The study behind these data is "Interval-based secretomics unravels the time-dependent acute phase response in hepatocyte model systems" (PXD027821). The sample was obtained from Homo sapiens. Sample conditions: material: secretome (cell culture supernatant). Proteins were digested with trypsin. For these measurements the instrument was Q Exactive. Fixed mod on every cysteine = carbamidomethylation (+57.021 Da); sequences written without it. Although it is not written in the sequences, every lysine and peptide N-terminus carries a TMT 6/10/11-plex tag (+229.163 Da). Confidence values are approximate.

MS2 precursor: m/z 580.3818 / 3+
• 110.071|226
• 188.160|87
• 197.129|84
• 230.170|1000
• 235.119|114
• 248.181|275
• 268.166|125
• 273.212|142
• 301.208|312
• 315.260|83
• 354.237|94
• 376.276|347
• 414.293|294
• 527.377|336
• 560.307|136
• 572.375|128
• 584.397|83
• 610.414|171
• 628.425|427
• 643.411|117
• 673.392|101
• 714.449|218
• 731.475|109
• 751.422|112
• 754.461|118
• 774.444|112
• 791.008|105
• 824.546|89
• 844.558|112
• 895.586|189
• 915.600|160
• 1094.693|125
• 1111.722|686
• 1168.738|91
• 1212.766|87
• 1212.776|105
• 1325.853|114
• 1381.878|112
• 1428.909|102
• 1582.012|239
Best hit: ALLTPVAIAAGRK
Probability correct: 99%
Precursor error: +0.1 ppm
Intensity explained: 70%
Backbone bonds with an ion: 8 of 12
Protein's organism: Homo sapiens
Peaks accounted for: 376.276 -> y1, 731.475 -> y5, 844.558 -> y6, 915.600 -> y7, 1111.722 -> y9, 1212.766 -> y10, 1325.853 -> y11, 301.208 -> b1, 414.293 -> b2, 527.377 -> b3, 628.425 -> b4, 824.546 -> b6, 895.586 -> b7, 572.375 -> y3-NH3, 643.411 -> y4-NH3, 714.449 -> y5-NH3, 1094.693 -> y9-NH3, 610.414 -> b4-H2O, 273.212 -> a1, 197.129 -> internal-PV, 268.166 -> internal-PVA, 230.170 -> tag ion